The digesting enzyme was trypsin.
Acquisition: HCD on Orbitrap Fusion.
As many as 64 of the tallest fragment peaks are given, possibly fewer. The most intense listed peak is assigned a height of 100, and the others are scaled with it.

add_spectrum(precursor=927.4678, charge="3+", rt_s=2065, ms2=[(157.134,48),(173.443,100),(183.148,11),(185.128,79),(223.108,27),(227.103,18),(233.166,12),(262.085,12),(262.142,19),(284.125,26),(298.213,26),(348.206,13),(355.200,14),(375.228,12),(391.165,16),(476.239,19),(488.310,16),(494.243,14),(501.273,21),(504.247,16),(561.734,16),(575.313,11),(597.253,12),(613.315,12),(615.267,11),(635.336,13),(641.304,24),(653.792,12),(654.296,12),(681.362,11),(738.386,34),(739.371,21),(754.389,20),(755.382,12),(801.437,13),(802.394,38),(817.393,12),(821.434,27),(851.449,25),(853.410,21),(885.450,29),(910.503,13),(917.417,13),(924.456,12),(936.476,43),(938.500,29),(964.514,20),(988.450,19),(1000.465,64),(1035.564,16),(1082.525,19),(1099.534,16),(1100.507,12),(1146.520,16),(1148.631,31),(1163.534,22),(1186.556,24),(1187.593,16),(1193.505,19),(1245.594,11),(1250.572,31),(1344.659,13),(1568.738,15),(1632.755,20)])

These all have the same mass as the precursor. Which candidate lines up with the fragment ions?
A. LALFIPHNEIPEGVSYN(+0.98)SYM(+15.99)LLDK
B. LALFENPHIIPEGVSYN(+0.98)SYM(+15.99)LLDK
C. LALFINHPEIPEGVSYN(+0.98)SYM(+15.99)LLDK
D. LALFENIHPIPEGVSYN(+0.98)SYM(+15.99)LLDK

Answer: D

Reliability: near certain
Assignments:
157.134  a2
185.128  b2
262.142  y2
284.125  int PEG
298.213  b3
348.206  int IHP
375.228  y3
391.165  int FEN
488.310  y4
504.247  int LFEN
635.336  y5
801.437  b7
885.450  y7
938.500  b8
1000.465  y8
1035.564  b9
1099.534  y9-CH4SO
1146.520  y9-NH3
1148.631  b10
1163.534  y9
1250.572  y10
1632.755  y14